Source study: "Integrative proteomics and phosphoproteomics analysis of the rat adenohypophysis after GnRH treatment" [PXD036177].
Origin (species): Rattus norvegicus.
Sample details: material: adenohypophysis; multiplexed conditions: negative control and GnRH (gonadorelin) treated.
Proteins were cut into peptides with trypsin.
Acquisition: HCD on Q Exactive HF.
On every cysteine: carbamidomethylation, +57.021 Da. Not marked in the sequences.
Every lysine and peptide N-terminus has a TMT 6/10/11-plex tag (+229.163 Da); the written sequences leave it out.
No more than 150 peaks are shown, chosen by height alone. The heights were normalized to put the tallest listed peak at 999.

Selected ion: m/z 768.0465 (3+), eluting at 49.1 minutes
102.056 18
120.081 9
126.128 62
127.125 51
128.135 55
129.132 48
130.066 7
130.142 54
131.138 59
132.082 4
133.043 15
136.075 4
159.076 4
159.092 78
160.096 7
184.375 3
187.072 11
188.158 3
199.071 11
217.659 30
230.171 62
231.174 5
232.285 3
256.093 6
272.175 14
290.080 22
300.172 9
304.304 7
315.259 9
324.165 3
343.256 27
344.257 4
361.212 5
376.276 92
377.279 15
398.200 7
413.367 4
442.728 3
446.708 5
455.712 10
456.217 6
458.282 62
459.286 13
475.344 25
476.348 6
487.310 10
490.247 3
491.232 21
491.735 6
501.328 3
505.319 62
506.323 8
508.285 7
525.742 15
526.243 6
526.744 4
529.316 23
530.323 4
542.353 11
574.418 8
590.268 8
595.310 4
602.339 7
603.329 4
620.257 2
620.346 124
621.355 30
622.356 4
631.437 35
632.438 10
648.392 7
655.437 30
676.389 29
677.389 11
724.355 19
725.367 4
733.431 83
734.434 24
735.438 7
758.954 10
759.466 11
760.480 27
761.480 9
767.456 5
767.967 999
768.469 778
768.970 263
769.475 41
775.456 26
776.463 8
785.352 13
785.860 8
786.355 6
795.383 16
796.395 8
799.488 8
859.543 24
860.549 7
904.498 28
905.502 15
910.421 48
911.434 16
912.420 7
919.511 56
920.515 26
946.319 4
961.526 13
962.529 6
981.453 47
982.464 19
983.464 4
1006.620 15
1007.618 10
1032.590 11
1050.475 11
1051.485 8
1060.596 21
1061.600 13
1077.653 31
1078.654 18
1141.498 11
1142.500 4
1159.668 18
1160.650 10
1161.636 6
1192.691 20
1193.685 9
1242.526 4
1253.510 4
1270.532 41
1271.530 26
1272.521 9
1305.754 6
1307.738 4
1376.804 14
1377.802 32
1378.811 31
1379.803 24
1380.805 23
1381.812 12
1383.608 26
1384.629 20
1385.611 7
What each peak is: 376.276 [y1] | 505.319 [y2] | 620.346 [y3] | 733.431 [y4] | 919.511 [y5] | 1032.590 [y6] | 1161.636 [y7] | 361.212 [b1] | 508.285 [b2] | 595.310 [b3] | 724.355 [b4] | 795.383 [b5] | 910.421 [b6] | 981.453 [b7] | 1141.498 [b8] | 1270.532 [b9] | 1383.608 [b10] | 487.310 [y2-H2O] | 602.339 [y3-H2O] | 159.076 [int(AD-CO)] | 187.072 [int(AD)] | 272.175 [int(LW-CO)] | 290.080 [int(CE)] | 300.172 [int(LW)] | 102.056 [imm. E] | 120.081 [imm. F] | 133.043 [imm. C(cam)] | 159.092 [imm. W] | 230.171 [whole tag] | 126.128 [tag reporter] | 127.125 [tag reporter] | 128.135 [tag reporter] | 129.132 [tag reporter] | 130.142 [tag reporter] | 131.138 [tag reporter] | 160.096 [imm. W isotope] | 231.174 [whole tag isotope] | 377.279 [y1 isotope] | 506.323 [y2 isotope] | 621.355 [y3 isotope] | 622.356 [y3 2nd isotope] | 734.434 [y4 isotope] | 735.438 [y4 2nd isotope] | 920.515 [y5 isotope] | 982.464 [b7 isotope] | 983.464 [b7 2nd isotope] | 1142.500 [b8 isotope] | 1271.530 [b9 isotope]
Top candidate: MFSEADACELWIDEK
Assignment confidence: 99%
Competing matches: n/a
Calculated mass: 2301.1063 Da
Backbone bonds with an ion: 14 of 14
Protein match: Spectrin beta chain (Sptbn1, A6JQC5)
Protein's organism: Rattus norvegicus
Residues whose order the peaks leave open: none